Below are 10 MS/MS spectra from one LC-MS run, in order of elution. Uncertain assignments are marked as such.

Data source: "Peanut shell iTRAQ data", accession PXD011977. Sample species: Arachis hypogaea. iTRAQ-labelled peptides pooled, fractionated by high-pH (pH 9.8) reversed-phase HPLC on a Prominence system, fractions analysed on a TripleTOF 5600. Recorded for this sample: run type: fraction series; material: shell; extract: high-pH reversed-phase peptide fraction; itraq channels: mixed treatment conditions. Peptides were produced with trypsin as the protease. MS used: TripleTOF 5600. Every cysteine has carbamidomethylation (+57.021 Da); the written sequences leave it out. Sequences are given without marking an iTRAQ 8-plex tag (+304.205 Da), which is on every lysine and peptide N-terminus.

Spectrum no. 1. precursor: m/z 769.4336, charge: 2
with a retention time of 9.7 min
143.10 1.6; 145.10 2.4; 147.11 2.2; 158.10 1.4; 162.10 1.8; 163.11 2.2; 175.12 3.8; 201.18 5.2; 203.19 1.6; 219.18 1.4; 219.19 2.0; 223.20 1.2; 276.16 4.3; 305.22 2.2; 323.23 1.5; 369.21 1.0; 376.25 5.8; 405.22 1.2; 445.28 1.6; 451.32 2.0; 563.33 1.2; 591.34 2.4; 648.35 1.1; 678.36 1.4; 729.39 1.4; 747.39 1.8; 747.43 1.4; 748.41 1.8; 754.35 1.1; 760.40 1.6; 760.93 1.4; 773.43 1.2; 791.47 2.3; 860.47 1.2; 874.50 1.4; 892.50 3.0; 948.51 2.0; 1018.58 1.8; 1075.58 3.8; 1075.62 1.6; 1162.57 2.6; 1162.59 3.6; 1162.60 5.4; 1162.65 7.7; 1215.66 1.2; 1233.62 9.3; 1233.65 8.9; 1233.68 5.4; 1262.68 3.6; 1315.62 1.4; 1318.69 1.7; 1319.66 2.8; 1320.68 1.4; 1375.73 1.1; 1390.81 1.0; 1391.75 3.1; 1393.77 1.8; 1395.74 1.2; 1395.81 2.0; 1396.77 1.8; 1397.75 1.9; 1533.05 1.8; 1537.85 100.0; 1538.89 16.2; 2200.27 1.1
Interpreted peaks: 175.12 y1, 276.16 y2, 376.25 b1, 405.22 y3, 591.34 b4, 729.39 y6-H2O, 747.39 y6, 760.93 p-NH3++, 791.47 b6, 860.47 y7, 874.50 b7-H2O, 892.50 b7, 1075.58 y10, 1162.60 y11, 1262.68 b10, 1537.85 p
Putative IDs:
1. ASGASITIQETR (98%)
Cleavages seen: 9 of 11; Precursor neutral mass: 1536.853 Da

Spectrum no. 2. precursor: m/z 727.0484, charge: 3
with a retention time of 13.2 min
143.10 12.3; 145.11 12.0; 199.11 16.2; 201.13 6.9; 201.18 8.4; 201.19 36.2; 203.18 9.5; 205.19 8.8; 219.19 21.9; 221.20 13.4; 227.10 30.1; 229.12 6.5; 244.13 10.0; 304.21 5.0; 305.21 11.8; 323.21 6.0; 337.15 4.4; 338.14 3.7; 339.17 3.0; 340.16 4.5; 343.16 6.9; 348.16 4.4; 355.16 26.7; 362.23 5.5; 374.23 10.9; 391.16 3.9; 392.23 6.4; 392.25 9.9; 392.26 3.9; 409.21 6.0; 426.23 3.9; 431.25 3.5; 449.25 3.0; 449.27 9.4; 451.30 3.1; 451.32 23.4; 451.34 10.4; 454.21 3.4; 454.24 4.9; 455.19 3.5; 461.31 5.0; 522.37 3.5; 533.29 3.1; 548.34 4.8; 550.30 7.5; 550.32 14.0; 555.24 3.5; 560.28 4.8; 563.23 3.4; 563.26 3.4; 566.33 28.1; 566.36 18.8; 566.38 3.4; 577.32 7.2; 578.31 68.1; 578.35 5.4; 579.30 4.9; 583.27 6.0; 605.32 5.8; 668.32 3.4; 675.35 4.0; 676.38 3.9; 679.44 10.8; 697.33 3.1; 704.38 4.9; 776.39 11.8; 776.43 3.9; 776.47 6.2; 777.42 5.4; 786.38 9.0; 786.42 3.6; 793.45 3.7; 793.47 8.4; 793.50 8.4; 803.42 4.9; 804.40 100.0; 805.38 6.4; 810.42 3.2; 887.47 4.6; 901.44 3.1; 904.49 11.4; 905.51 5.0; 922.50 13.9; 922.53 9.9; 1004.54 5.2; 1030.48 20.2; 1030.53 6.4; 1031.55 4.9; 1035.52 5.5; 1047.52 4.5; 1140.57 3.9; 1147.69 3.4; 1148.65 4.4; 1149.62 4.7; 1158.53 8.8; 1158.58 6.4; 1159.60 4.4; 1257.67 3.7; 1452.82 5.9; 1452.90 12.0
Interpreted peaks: 305.21 intact tag, 392.25 b1, 431.25 b2-H2O, 449.27 b2, 451.32 y1, 548.34 y2-H2O, 550.32 a3, 566.33 y2, 578.31 b3, 583.27 internal-PEQVE, 675.35 b4, 679.44 y3, 776.43 y4-NH3, 786.38 b5-H2O, 793.47 y4, 804.40 b5, 901.44 b6, 904.49 y5-H2O, 922.50 y5, 1004.54 y6-NH3, 1030.48 b7, 1140.57 b8-H2O, 1149.62 y7, 1158.58 b8
Putative IDs:
1. SGEPEPEQVENLDK (99%)
Cleavages seen: 13 of 13; Precursor neutral mass: 2178.123 Da

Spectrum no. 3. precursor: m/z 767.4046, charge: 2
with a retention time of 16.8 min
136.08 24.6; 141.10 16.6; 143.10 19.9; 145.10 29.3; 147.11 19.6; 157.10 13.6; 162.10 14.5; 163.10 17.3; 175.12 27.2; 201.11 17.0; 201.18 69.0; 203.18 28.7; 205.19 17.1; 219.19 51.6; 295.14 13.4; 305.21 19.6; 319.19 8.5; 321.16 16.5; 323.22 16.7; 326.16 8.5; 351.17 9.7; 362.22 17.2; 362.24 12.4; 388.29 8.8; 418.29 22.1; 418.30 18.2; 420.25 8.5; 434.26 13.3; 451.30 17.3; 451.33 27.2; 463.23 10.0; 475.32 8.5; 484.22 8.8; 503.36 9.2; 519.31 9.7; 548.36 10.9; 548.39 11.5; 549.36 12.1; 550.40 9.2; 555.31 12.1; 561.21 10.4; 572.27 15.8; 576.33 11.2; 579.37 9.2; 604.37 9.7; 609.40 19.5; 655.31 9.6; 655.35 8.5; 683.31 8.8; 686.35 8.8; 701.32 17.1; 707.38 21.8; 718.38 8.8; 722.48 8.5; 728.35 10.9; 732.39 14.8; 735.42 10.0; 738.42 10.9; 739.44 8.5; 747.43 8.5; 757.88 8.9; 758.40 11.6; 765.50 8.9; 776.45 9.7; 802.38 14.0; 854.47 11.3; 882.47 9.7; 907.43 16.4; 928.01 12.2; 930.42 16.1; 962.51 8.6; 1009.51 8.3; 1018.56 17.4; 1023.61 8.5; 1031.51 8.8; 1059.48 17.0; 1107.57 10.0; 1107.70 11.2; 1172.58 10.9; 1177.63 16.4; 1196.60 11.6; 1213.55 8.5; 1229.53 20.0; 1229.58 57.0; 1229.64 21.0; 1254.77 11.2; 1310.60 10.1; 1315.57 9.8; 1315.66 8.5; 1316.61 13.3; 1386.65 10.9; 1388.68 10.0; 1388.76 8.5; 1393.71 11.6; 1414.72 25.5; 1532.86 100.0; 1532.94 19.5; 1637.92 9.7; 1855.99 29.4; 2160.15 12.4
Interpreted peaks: 136.08 imm(Y), 175.12 y1, 321.16 y2-NH3, 351.17 y5++, 475.32 b2, 572.27 y4, 604.37 b3, 683.31 y5-H2O, 701.32 y5, 758.40 p-H2O++, 802.38 y6, 930.42 y7, 962.51 b6, 1059.48 y8, 1172.58 y9, 1196.60 b8
Putative IDs:
1. GLEQTESFYR (90%)
Cleavages seen: 8 of 9; Precursor neutral mass: 1532.795 Da

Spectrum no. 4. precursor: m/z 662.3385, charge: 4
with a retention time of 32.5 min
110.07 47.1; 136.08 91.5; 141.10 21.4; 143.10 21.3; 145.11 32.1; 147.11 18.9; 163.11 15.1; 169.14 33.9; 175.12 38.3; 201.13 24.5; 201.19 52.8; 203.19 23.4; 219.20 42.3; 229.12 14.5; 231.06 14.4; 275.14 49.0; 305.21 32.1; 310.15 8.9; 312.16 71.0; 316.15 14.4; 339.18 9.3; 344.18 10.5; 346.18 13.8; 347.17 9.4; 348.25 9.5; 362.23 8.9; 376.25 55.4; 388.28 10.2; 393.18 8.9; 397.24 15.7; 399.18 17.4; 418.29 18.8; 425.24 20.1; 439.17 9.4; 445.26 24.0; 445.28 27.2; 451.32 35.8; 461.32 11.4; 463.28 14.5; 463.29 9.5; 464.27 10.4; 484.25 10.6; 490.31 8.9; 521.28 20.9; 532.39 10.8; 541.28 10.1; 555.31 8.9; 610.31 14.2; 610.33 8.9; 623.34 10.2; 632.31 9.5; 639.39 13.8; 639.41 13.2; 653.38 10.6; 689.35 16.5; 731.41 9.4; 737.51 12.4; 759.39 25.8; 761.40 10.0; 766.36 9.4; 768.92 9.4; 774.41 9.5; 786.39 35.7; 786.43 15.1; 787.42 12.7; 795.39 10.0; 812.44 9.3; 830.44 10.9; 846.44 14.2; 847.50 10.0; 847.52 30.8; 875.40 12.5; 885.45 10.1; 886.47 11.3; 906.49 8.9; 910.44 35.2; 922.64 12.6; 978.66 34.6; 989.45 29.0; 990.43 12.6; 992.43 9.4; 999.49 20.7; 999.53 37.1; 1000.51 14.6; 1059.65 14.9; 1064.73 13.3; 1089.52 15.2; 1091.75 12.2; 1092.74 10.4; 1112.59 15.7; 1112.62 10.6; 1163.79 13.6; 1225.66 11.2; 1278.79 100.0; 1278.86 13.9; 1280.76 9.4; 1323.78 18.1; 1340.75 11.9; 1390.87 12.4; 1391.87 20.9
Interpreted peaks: 110.07 imm(H), 175.12 y1, 312.16 internal-PVD, 347.17 internal-QFA, 348.25 a1, 376.25 b1, 425.24 internal-PVDL, 445.28 b2-H2O, 463.28 b2, 521.28 y4, 610.33 b3, 632.31 y5-NH3, 768.92 y13++, 786.39 y6, 795.39 b5, 812.44 y14++, 910.44 b6, 999.53 y8, 1112.59 y9, 1225.66 y10
Putative IDs:
1. ASM(+15.99)GQDLSPVDLINVHQFAQR (99%)
Cleavages seen: 13 of 20; Precursor neutral mass: 2645.325 Da

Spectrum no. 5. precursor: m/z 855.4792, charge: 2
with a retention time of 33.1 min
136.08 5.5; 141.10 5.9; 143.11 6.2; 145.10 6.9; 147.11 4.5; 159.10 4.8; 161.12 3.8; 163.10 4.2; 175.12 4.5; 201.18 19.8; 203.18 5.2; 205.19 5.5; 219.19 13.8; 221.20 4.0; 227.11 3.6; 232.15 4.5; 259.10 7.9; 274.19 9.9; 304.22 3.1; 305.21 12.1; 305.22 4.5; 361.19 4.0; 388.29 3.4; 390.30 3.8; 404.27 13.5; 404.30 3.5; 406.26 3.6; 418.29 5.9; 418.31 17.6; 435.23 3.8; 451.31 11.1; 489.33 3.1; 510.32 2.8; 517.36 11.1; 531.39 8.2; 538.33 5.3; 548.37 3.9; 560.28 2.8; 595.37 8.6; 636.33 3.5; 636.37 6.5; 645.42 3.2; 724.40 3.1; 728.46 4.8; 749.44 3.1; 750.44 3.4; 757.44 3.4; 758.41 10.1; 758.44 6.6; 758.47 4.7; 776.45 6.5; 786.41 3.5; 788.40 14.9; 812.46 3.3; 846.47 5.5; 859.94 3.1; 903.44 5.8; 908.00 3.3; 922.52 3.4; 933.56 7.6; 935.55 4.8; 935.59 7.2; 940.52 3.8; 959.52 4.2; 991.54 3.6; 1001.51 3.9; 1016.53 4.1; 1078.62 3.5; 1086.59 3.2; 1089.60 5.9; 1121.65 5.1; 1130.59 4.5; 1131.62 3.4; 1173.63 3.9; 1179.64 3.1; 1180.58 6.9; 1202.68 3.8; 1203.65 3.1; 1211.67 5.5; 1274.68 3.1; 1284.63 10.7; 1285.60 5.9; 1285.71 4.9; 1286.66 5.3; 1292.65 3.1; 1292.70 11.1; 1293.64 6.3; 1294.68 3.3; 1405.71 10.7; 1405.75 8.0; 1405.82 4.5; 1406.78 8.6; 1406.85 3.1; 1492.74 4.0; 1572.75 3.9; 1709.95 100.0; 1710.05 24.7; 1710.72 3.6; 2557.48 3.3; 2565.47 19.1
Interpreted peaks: 136.08 imm(Y), 175.12 y1, 274.19 y2, 390.30 a1, 418.31 b1, 531.39 b2, 788.40 y6, 846.47 p-H2O++, 903.44 y7, 1016.53 y8, 1274.68 y10-H2O, 1292.70 y10
Putative IDs:
1. LLYLDTFHEVR (90%)
Cleavages seen: 7 of 10; Precursor neutral mass: 1708.944 Da

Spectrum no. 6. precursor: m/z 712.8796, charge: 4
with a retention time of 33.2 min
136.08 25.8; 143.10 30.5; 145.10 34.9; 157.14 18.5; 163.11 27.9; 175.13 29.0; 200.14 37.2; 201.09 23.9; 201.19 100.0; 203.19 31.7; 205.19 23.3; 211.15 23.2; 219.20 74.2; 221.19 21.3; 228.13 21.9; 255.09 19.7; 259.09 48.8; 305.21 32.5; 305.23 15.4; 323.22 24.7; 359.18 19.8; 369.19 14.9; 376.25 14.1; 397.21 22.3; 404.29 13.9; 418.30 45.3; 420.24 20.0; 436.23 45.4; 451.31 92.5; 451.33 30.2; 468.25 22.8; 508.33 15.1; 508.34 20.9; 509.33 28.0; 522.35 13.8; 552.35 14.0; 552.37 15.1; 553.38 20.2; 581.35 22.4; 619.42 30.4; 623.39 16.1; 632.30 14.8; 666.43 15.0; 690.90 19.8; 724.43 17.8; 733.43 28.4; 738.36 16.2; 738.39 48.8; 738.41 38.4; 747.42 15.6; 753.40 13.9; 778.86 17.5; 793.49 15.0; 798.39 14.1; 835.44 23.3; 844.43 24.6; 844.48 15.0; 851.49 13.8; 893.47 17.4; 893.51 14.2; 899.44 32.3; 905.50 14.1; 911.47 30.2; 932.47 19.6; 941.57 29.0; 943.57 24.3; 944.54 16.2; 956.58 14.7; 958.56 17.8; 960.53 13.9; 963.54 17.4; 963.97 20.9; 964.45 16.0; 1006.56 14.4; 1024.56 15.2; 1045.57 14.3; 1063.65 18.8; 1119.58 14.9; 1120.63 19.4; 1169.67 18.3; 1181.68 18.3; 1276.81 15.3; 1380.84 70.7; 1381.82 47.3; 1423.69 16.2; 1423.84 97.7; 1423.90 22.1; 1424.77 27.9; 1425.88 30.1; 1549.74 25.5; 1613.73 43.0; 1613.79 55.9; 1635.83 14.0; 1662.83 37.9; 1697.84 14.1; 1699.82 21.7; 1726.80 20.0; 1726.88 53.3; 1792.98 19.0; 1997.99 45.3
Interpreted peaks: 136.08 imm(Y), 418.30 b1, 451.31 y1, 508.34 y2, 553.38 a2, 581.35 b2, 738.39 y4, 778.86 b10++, 798.39 b11-H2O++, 851.49 y5, 899.44 b13++, 905.50 y6-NH3, 963.97 b14++, 1423.69 b9-H2O, 1613.79 b11, 1997.99 b15
Putative IDs:
1. LYM(+15.99)EARPMEDGLAEAIDDGK (70%)
2. LYMEARPM(+15.99)EDGLAEAIDDGK (30%)
These differ only in where the modification sits.
Precursor neutral mass: 2847.489 Da

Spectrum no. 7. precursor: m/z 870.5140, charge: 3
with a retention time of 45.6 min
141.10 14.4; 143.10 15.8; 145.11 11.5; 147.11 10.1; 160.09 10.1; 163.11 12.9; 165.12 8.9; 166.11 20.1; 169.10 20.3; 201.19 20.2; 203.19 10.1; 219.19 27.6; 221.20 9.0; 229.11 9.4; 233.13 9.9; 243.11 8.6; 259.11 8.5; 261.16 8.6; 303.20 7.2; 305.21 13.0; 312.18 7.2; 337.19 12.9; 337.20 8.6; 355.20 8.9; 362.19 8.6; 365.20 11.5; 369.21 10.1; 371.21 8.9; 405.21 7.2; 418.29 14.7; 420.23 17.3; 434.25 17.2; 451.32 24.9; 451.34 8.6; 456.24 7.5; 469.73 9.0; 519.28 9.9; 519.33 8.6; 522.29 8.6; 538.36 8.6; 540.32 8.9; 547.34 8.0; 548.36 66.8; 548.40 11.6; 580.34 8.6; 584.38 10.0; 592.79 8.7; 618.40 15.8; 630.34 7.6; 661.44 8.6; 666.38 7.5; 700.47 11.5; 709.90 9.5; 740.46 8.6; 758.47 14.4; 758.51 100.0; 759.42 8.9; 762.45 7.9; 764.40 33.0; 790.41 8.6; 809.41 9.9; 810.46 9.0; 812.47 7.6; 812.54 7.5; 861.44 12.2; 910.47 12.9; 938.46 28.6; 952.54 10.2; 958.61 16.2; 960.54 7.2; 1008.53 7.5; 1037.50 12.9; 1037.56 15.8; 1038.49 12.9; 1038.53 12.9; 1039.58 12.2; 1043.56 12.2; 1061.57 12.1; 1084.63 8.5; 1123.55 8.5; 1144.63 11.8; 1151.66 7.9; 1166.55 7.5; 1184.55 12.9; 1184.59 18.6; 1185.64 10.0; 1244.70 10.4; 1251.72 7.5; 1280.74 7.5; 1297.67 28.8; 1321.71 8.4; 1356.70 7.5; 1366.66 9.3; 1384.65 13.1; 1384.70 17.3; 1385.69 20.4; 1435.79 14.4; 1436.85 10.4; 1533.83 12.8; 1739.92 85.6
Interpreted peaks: 451.32 y1, 661.44 y3, 758.51 y4, 809.41 b4, 938.46 b5, 958.61 y6, 1037.50 b6, 1184.59 b7, 1297.67 b8, 1356.70 a9, 1384.70 b9
Putative IDs:
1. EFNNEVFLSPAVSIPLPK (99%)
Cleavages seen: 10 of 17; Organism: Arachis hypogaea; Precursor neutral mass: 2608.520 Da

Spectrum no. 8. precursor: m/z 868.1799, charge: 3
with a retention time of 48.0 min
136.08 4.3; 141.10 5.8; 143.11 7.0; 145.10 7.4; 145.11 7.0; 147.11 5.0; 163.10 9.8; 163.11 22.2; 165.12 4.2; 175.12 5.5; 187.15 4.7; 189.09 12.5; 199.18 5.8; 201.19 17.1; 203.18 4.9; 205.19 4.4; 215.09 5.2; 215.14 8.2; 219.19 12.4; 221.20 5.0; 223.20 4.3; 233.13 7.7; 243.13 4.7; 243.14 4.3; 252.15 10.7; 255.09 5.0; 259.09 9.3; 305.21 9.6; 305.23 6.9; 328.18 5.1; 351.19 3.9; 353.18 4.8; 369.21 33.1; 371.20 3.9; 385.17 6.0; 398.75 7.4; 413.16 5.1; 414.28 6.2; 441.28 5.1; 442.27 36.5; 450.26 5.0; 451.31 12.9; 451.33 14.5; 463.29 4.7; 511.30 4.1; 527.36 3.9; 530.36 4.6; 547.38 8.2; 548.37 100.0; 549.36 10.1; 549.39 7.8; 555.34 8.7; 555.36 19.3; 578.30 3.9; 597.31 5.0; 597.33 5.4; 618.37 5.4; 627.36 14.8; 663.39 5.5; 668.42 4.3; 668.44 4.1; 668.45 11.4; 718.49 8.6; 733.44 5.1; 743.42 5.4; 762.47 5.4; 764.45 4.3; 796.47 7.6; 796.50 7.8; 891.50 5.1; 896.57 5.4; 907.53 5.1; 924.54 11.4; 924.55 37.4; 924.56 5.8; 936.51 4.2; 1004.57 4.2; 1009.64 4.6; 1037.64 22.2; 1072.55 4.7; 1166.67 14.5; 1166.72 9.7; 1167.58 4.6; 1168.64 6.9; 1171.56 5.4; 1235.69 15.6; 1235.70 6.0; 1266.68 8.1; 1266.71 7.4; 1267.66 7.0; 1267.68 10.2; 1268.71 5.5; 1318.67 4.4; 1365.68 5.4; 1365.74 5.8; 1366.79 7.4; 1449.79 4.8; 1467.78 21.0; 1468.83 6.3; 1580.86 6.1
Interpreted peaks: 353.18 internal-QLE-H2O, 371.20 internal-QLE, 398.75 b4++, 414.28 a1, 442.27 b1, 451.33 y1, 527.36 a2, 530.36 y2-H2O, 548.37 y2, 555.36 b2, 627.36 b8++, 663.39 y3, 668.44 b3, 743.42 b10++, 762.47 y4, 796.50 b4, 891.50 y5, 907.53 b5-NH3, 924.55 b5, 1037.64 b6, 1166.67 b7, 1235.70 b8-H2O, 1467.78 b10-H2O, 1580.86 b11-H2O
Putative IDs:
1. HILQQLESMTIIEVDPK (99%)
Cleavages seen: 14 of 16; Precursor neutral mass: 2601.518 Da

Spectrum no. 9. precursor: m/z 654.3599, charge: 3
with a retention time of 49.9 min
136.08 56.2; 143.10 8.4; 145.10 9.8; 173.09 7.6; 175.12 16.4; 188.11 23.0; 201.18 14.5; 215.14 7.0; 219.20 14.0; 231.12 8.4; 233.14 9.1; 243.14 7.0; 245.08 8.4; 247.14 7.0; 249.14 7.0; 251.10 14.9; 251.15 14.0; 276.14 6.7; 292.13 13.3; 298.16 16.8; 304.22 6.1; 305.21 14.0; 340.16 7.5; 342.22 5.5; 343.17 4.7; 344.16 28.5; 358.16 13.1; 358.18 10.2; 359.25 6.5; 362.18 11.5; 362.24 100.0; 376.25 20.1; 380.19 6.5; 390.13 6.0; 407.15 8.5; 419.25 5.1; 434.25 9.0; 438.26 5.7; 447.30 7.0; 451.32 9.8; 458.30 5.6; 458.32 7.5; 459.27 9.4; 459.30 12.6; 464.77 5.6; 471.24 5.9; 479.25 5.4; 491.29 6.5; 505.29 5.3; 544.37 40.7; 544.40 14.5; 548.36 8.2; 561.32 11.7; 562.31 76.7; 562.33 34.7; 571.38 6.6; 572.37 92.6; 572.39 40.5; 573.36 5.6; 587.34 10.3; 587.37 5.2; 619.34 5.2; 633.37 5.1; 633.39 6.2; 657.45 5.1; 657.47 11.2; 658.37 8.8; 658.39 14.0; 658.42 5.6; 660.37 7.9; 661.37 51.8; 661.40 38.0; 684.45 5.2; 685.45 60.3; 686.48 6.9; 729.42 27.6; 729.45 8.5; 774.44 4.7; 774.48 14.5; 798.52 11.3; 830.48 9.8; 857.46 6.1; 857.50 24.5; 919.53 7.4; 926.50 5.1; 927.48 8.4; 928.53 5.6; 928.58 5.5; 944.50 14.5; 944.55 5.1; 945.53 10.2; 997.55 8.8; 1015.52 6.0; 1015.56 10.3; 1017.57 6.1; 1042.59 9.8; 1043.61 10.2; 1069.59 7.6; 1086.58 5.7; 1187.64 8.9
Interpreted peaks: 342.22 y3-NH3, 376.25 b1, 458.32 y4, 562.31 b3, 587.34 y5, 658.39 y6, 661.37 b4, 729.42 y7, 774.48 b5, 830.48 y8, 857.50 b6-H2O, 926.50 y9-H2O, 927.48 y9-NH3, 928.53 b7-H2O, 944.50 y9, 997.55 y10-H2O, 1015.56 y10, 1017.57 b8, 1086.58 y11, 1187.64 y12
Putative IDs:
1. AADVITAANTAAEVALR (99%)
Cleavages seen: 12 of 16; Precursor neutral mass: 1960.058 Da

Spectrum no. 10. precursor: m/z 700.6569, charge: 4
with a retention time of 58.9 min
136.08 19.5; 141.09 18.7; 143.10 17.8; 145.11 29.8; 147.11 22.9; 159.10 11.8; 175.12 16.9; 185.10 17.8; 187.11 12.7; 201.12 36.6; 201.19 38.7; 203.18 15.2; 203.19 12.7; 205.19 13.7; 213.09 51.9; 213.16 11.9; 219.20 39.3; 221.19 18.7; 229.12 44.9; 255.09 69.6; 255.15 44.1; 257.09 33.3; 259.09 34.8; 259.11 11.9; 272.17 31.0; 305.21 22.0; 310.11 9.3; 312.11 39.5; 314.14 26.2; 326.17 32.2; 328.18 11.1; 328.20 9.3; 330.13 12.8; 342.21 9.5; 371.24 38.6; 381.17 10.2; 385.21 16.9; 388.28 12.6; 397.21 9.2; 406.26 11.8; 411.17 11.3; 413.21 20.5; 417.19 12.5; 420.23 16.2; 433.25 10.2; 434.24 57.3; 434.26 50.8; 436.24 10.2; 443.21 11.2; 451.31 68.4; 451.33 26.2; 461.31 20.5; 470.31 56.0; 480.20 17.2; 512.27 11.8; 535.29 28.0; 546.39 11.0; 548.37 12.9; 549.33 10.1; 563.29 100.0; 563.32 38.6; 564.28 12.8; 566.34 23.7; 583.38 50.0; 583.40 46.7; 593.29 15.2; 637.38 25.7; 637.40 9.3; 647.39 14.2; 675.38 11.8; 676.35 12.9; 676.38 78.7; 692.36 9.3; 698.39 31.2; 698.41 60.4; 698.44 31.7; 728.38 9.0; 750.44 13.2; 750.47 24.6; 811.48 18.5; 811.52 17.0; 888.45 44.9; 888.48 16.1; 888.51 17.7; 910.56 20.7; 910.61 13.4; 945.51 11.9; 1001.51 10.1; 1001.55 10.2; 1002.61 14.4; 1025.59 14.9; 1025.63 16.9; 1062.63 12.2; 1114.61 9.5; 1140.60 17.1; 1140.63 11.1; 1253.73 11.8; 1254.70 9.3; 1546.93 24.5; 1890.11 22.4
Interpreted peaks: 175.12 y1, 255.15 y2-NH3, 272.17 y2, 305.21 intact tag, 326.17 internal-IPD, 330.13 internal-DDV, 371.24 y3, 406.26 y7++, 434.26 b1, 470.31 y4, 535.29 a2, 563.29 b2, 583.40 y5, 676.38 b3, 698.41 y6, 811.52 y7, 888.45 b5, 910.56 y8, 1001.55 b6, 1025.59 y9, 1062.63 y16++, 1140.63 y10, 1253.73 y11, 1546.93 b8
Putative IDs:
1. EEIPDLLKLDDVIDLVVPR (99%)
Cleavages seen: 16 of 18; Precursor neutral mass: 2798.598 Da